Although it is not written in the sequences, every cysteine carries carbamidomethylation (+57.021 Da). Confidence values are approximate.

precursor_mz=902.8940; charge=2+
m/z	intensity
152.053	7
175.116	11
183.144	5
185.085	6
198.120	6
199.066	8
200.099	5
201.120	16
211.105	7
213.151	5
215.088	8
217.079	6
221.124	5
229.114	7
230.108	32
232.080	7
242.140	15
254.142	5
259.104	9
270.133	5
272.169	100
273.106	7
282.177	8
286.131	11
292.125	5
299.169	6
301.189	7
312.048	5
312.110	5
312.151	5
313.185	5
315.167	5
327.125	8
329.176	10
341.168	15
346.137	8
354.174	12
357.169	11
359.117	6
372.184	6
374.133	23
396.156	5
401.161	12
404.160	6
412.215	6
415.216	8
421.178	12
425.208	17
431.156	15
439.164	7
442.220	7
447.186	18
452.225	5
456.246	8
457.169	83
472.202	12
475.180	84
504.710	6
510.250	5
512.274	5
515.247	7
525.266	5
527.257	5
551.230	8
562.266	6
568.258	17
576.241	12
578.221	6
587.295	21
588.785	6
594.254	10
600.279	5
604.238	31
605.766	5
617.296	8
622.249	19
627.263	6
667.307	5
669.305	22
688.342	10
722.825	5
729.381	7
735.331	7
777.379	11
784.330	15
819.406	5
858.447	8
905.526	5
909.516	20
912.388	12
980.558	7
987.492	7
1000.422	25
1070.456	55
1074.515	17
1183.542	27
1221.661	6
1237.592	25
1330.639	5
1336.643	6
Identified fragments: [(175.116, "y1"), (568.258, "y4"), (669.305, "y5"), (784.330, "y6"), (912.388, "y7"), (1070.456, "y9"), (1183.542, "y10"), (259.104, "b2"), (374.133, "b3"), (475.180, "b4"), (622.249, "b5"), (735.331, "b6"), (404.160, "y3-NH3"), (551.230, "y4-NH3"), (457.169, "b4-H2O"), (604.238, "b5-H2O"), (346.137, "a3"), (447.186, "a4"), (594.254, "a5")]
Best candidate: (pyro)-QFDTFLASQDTFMDR, probability 99%
Modifications: cyclisation to pyroglutamate on the N-terminus | Chemical formula: C80H113N19O27S | Bonds covered: 10 of 14 | Organism: Pseudomonas phage | Residues whose order the peaks leave open: Q1-F2, A7-S8, F12-D14

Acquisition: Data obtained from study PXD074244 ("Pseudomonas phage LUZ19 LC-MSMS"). Sample species: Pseudomonas phage LUZ19. Proteomic characterisation of purified virions of the lytic Pseudomonas aeruginosa phage LUZ19, done alongside cryo-electron microscopy of the virion structure and cryo-electron tomography of its attachment to host cells. A single sample was analysed to identify the virion proteins. Peptides were generated by digestion with trypsin. The instrument used was impact II.